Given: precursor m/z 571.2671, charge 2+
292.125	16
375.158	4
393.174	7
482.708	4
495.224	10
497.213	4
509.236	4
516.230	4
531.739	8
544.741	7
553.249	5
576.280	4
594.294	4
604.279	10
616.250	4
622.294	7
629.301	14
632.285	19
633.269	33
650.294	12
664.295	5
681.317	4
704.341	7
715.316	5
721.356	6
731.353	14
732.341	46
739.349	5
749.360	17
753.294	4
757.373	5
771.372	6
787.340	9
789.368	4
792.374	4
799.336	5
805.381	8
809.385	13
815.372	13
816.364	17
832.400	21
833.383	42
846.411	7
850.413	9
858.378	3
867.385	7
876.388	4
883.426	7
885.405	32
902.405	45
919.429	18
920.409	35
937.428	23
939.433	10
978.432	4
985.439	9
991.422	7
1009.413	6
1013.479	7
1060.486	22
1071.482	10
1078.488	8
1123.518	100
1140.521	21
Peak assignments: 732.341: b6-NH3; 833.383: b7-NH3; 920.409: b8-NH3; 633.269: b5-NH3; 885.405: y7; 937.428: b8; 832.400: b7-H2O; 632.285: b5-H2O; 919.429: b8-H2O; 749.360: b6; 292.125: y2; 731.353: b6-H2O; 629.301: y5; 650.294: b5; 495.224: b4-H2O; 850.413: b7; 867.385: y7-H2O; 393.174: y3; 1013.479: y8; 622.294: a5; 757.373: y6; 739.349: y6-H2O; 375.158: y3-H2O
Peptide: QQQQHVTSW
Estimated probability: 99%
Chemical formula: C49H72N16O16
Calculated monoisotopic mass: 1140.5312 Da
Error: -10.1 ppm
Share of listed intensity explained: 49%
Backbone bonds with an ion: 8 of 8
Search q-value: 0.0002
Protein: Vascular endothelial zinc finger 1 (VEZF1, Q14119)
Location: 351-359
Taxon: Homo sapiens
Order taken from the database: none

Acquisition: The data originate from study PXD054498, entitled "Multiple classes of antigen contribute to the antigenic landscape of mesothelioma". The sample analysed here came from Homo sapiens. The peptides under study were measured in the absence of a protease digestion step. Run on Bruker Daltonics timsTOF series.